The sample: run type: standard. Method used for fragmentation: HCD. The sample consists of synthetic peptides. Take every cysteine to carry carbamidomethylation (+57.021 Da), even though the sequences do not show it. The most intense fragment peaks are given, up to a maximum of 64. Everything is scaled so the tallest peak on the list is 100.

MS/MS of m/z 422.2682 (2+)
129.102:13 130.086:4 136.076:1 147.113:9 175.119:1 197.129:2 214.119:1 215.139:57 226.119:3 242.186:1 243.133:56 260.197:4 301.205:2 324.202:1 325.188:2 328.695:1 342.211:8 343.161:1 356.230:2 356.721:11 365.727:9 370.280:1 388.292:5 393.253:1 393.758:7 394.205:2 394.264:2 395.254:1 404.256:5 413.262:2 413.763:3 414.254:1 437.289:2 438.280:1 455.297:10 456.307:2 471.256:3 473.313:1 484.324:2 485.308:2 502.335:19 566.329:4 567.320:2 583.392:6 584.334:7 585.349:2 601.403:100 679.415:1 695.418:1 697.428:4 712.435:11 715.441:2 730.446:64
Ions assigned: y1 147.11 | y2 260.20 | y3 388.29 | y4 502.34 | y5 601.40 | y5²⁺ 301.21 | y6 730.45 | y6²⁺ 365.73 | b2 243.13 | b6 697.43 | y1-H2O 129.10 | y1-NH3 130.09 | y2-H2O 242.19 | y3-H2O 370.28 | y4-H2O 484.32 | y4-NH3 485.31 | y6-H2O 712.44 | y6-H2O²⁺ 356.72 | b5-H2O 566.33 | b6-H2O 679.42 | a2 215.14 | precursor-H2O²⁺ 413.26 | internal-VN 214.12 | internal-VNK 342.21 | internal-EVN 343.16 | internal-NKL 356.23 | internal-VNKL 455.30 | internal-EVNK 471.26
Matches: {"IEVNKLK": 0.99}
PTMs: none
Chemical formula: C38H70N10O11
Monoisotopic mass: 842.5226 Da
Explained intensity: 87%
Backbone bonds with an ion: 6 of 6
Precursor neutral mass: 842.522 Da
Order not shown by the fragments: none